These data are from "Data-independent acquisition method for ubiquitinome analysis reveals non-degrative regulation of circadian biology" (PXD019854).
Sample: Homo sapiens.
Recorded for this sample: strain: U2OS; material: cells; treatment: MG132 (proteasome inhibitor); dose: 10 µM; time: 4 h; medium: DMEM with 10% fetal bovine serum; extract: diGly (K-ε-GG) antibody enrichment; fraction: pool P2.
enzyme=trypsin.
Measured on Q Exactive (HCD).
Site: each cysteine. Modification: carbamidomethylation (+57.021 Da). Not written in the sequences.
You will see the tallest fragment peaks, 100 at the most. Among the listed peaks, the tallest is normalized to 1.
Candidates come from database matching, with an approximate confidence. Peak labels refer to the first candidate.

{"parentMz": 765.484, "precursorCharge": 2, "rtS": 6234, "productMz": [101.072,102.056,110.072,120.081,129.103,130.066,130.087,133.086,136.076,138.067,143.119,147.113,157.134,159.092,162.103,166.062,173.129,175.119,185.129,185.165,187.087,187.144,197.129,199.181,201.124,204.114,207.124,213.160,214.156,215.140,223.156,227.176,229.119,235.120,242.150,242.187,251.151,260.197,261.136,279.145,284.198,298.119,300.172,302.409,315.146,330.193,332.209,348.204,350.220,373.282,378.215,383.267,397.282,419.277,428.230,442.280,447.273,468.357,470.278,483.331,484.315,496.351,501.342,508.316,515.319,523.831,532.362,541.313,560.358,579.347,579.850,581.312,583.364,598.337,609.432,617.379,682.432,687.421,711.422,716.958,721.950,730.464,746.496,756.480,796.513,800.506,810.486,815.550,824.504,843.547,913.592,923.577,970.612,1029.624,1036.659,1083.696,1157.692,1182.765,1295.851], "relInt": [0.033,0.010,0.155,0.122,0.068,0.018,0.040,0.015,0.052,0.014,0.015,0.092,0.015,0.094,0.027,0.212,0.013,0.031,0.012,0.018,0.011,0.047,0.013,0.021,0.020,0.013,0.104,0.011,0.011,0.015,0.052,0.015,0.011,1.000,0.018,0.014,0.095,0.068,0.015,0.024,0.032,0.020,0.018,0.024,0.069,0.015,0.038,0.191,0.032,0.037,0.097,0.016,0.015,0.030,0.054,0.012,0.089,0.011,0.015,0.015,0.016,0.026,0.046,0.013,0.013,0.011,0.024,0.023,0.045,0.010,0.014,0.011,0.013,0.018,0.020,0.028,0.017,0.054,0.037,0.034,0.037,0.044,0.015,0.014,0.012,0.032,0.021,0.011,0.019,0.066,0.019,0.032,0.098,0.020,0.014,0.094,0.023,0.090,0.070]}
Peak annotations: 235.120 [b2], 348.204 [b3], 110.072 [imm(H)], 207.124 [a2], 970.612 [y8], 251.151 [internal HL], 159.092 [imm(W)], 1083.696 [y9], 147.113 [y1], 1182.765 [y10], 447.273 [b4], 1295.851 [y11], 315.146 [internal WQ], 260.197 [y2], 129.103 [y1-H2O], 843.547 [b8], 428.230 [internal LWQ], 687.421 [y5], 223.156 [internal HL-CO], 501.342 [y4], 560.358 [b5], 730.464 [b7], 130.087 [y1-NH3], 373.282 [y3], 716.958 [y12++], 101.072 [imm(Q)], 284.198 [internal LGL], 350.220 [internal HLV], 800.506 [y6], 419.277 [a4], 617.379 [b6], 532.362 [a5], 541.313 [internal LLWQ], 1157.692 [b10], 199.181 [internal LL-CO], 1029.624 [b9], 913.592 [y7], 185.165 [internal LV-CO], 242.150 [internal QI], 300.172 [internal LW], 383.267 [internal LVLG], 484.315 [y4-NH3], 227.176 [internal LL], 470.278 [internal GLLW], 483.331 [y4-H2O], 397.282 [internal LGLL], 330.193 [b3-H2O], 756.480 [parent-H2O++], 242.187 [y2-H2O], 579.850 [b10++ isotope], 515.319 [b9++], 815.550 [a8], 214.156 [internal QI-CO], 213.160 [internal LV], 579.347 [b10++]
Ranked matches: {"PHLVLGLLWQIIK": 0.99}
Mods: none | Elemental formula: C76H124N18O15 | Calculated mass: 1528.9494 Da | Cleavages seen: 12 of 12 | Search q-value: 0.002 | Measured neutral mass: 1528.953 Da | Residues whose order the peaks leave open: none